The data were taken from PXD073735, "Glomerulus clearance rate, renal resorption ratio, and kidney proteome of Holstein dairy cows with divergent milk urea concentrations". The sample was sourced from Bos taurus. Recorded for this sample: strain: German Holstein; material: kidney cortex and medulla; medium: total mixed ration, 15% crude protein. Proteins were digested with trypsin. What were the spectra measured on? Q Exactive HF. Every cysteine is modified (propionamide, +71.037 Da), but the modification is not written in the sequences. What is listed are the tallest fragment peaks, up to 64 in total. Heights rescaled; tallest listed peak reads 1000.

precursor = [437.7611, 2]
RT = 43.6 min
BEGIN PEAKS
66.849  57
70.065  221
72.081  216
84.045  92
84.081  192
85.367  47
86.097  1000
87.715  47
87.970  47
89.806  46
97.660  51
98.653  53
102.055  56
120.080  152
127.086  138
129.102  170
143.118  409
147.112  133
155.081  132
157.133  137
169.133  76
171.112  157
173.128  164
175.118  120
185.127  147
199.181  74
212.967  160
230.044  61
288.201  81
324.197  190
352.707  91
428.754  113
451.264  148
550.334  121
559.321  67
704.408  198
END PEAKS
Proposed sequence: GLGPVYLR
Conf.: 0.99
Alternative assignments: nothing close
Modified residues: none; Elemental formula: C41H67N11O10; Calculated mass: 873.5072 Da; Error: +0.5 ppm; Intensity explained: 62%; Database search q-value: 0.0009; Source protein: Solute carrier family 25 member 34 (SLC25A34, Q3SZK0); Position in protein: 270-277; Organism: Bos taurus; Stretches of unproven order: G1-L2
Explained peaks:
* 70.065 = Imm-P
* 72.081 = Imm-V
* 86.097 = Imm-L/I
* 127.086 = internal GP-CO
* 143.118 = a2
* 155.081 = internal GP
* 171.112 = b2
* 175.118 = y1
* 288.201 = y2
* 324.197 = y5++
* 352.707 = y6++
* 428.754 = precursor-H2O++
* 451.264 = y3
* 550.334 = y4
* 704.408 = y6